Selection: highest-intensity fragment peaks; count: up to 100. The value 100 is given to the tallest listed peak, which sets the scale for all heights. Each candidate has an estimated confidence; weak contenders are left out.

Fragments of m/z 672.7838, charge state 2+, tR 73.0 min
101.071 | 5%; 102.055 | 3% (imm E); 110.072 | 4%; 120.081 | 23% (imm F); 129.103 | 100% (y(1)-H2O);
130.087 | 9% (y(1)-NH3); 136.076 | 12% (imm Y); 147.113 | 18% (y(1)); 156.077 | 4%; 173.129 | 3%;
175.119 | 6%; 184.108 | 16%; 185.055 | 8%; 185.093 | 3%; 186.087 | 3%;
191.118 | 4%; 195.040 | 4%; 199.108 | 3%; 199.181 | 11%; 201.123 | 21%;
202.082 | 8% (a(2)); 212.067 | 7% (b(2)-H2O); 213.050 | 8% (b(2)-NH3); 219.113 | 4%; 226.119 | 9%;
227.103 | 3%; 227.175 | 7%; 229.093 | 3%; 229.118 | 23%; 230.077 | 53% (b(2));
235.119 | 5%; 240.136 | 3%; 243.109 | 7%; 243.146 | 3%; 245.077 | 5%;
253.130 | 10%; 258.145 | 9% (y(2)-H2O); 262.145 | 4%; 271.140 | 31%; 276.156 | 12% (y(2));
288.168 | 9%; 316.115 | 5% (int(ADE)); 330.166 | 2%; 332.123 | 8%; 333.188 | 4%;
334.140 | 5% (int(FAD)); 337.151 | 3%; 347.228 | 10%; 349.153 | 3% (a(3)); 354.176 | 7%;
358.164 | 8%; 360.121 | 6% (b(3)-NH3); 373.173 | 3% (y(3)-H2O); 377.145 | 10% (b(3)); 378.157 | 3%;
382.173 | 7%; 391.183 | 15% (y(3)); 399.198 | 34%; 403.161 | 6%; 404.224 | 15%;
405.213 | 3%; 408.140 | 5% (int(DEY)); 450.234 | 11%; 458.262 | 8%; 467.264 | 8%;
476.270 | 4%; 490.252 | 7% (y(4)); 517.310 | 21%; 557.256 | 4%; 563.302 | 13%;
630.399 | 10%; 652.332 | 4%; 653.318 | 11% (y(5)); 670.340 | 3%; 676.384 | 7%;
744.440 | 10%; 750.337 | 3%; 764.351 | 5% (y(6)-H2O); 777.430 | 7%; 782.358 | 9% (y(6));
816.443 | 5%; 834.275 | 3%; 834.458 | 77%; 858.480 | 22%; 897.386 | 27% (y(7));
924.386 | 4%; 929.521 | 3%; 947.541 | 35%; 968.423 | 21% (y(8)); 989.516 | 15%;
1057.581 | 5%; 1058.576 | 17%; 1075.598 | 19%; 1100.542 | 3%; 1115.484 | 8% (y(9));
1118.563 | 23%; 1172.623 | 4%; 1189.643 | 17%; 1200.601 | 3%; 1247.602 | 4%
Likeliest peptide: DNFADEYVDEK, probability 99%
Molecular formula: C58H81N13O24
Calculated monoisotopic mass: 1343.5517 Da
Error: +1.0 ppm
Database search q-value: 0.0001
Observed mass: 1343.553 Da
Stretches of unproven order: D1-N2

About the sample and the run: Digestion enzyme: trypsin. Precursor fragmentation: HCD.